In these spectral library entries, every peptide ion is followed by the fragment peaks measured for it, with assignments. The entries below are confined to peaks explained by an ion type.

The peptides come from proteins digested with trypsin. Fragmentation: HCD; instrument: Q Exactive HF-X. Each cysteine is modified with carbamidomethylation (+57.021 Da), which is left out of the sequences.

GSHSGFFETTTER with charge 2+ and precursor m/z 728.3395
    110.073 0.760 [imm. H]
    120.082 0.078 [imm. F]
    175.122 0.233 [y1+]
    225.101 0.232 [SH internal]
    254.127 0.051 [a3+]
    264.113 0.368 [b3-H2O+]
    282.124 0.581 [b3+]
    351.142 0.105 [b4-H2O+]
    369.156 0.420 [b4+]
    426.179 0.128 [b5+]
    545.252 0.117 [a6+]
    555.235 0.064 [b6-H2O+]
    573.250 0.147 [b6+]
    607.314 0.211 [y5+]
    647.305 0.352 [y11-H2O++]
    656.311 0.562 [y11++]
    719.334 0.517 [prec-H2O++]
    736.358 0.224 [y6+]
    883.425 0.465 [y7+]
    1030.498 0.296 [y8+]
    1087.521 0.835 [y9+]
    1174.554 1.000 [y10+]
How sure: 99%